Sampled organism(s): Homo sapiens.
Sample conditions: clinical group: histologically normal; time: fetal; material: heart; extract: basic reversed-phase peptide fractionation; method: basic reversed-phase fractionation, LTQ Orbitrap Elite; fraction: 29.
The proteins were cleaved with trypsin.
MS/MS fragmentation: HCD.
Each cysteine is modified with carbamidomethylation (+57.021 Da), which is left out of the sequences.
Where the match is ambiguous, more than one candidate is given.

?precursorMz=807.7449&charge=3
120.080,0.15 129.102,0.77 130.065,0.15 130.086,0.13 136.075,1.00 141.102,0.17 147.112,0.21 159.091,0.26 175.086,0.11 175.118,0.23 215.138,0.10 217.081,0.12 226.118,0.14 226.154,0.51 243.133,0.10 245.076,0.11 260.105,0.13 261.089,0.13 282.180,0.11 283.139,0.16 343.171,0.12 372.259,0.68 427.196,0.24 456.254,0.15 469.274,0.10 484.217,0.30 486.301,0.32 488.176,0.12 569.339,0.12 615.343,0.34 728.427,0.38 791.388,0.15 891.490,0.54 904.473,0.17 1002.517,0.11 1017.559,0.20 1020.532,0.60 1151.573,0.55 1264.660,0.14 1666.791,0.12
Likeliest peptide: [Carbamyl]-NKGIIWGEDTLMEYLENPKK (high, 99%)
Modified residues: carbamylation on the N-terminus | Chemical formula: C108H169N27O34S | Mass error: +3.4 ppm | Explained intensity: 76% | Backbone bonds with an ion: 13 of 19 | Source protein: Cytochrome c (CYCS, P99999) | Position in protein: 55-74 | Taxon: Homo sapiens | Measured neutral mass: 2420.213 Da | Residues whose order the peaks leave open: N1-G3, G7-T10, P18-K19
Assignments: 147.112 (y1) | 372.259 (y3) | 486.301 (y4) | 615.343 (y5) | 728.427 (y6) | 891.490 (y7) | 1020.532 (y8) | 1151.573 (y9) | 1264.660 (y10) | 1666.791 (y14) | 343.171 (b3) | 456.254 (b4) | 569.339 (b5) | 129.102 (y1-H2O) | 130.086 (y1-NH3) | 469.274 (y4-NH3) | 1002.517 (y8-H2O) | 215.138 (internal TL) | 217.081 (internal DT) | 226.154 (internal PK) | 243.133 (internal LE) | 245.076 (internal ED) | 261.089 (internal ME) | 488.176 (internal WGED) | 136.075 (Imm-Y) | 159.091 (Imm-W)